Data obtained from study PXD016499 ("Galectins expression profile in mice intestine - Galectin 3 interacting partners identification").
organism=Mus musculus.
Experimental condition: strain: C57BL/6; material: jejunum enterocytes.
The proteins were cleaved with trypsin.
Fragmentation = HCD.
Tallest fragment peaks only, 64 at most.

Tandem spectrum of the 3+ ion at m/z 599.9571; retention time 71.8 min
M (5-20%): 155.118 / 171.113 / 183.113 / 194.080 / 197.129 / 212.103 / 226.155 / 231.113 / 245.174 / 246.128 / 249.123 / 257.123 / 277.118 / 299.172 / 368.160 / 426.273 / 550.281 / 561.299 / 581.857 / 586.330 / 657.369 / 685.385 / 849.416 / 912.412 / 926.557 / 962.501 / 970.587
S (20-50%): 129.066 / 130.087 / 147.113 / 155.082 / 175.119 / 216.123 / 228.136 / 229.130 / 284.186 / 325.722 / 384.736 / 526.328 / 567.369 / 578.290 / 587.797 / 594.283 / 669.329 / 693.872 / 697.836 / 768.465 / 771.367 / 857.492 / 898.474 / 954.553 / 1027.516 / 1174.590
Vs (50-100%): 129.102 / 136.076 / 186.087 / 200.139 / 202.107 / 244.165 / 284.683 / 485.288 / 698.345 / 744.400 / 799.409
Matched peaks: imm(Y) (136.076), y6 (799.409), b3 (186.087), y11^2+ (697.836), y1 (175.119), y8 (1027.516), y7 (898.474), y12^2+ (771.367), y9^2+ (587.797), prec-17^3+ (594.283), y10^2+ (669.329), y9 (1174.590), b2 (129.066), a4 (229.130), int. FGY (368.160), y4 (561.299), b4 (257.123)
Rank 1: GAGAFGYFEVTHD(+57.02)ITR
Conf.: 0.70
Close rivals: another sequence or form (0.30)